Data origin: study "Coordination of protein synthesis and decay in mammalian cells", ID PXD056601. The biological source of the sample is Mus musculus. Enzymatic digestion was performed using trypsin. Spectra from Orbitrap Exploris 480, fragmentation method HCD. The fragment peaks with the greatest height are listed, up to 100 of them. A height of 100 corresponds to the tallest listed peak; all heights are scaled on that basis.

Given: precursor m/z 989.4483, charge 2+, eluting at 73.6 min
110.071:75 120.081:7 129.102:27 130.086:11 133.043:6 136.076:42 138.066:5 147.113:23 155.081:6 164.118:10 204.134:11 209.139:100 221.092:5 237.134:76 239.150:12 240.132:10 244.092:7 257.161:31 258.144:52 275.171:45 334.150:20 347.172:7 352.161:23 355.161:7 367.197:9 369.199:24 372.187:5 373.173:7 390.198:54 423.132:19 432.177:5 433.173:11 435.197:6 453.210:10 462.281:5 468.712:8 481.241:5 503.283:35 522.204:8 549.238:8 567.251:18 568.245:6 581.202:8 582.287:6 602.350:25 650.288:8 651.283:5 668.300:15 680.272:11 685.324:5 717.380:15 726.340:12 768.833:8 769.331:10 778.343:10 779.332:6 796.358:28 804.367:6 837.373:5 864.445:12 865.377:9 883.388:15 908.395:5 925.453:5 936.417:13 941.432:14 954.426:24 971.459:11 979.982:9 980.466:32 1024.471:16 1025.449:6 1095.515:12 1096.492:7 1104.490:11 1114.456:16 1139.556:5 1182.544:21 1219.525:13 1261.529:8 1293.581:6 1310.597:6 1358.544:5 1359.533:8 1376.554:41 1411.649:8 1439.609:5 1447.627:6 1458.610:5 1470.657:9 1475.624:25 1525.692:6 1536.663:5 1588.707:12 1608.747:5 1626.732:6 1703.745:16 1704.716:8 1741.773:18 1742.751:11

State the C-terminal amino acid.
Lysine (K)

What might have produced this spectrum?
HVDTNTQSAC[+57.0215]FDVIDQK
P(correct): 0.99

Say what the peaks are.
- 110.071: imm(H)
- 120.081: imm(F)
- 129.102: y1-H2O
- 130.086: y1-NH3
- 133.043: imm(C(cam))
- 147.113: y1
- 209.139: a2
- 237.134: b2
- 244.092: int(DQ)
- 257.161: y2-H2O
- 258.144: y2-NH3
- 275.171: y2
- 334.150: b3-H2O
- 352.161: b3
- 372.187: y3-H2O
- 373.173: y3-NH3
- 390.198: y3
- 423.132: int(C[+57.0215]FD)
- 435.197: b4-H2O
- 453.210: b4
- 468.712: b9-H2O++
- 503.283: y4
- 522.204: int(C[+57.0215]FDV)
- 549.238: b5-H2O
- 567.251: b5
- 602.350: y5
- 650.288: b6-H2O
- 668.300: b6
- 680.272: b12-NH3++
- 717.380: y6
- 778.343: b7-H2O
- 779.332: b7-NH3
- 796.358: b7
- 864.445: y7
- 865.377: b8-H2O
- 883.388: b8
- 936.417: b9-H2O
- 954.426: b9
- 1024.471: y8
- 1095.515: y9
- 1114.456: b10
- 1182.544: y10
- 1261.529: b11
- 1293.581: y11-NH3
- 1310.597: y11
- 1358.544: b12-H2O
- 1359.533: b12-NH3
- 1376.554: b12
- 1411.649: y12
- 1447.627: a13
- 1475.624: b13
- 1525.692: y13
- 1588.707: b14
- 1626.732: y14
- 1703.745: b15
- 1741.773: y15

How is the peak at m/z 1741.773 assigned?
You are looking at y15 at m/z 1741.773, which corresponds to the last 15 residues (DTNTQSACFDVIDQK), charge 1+.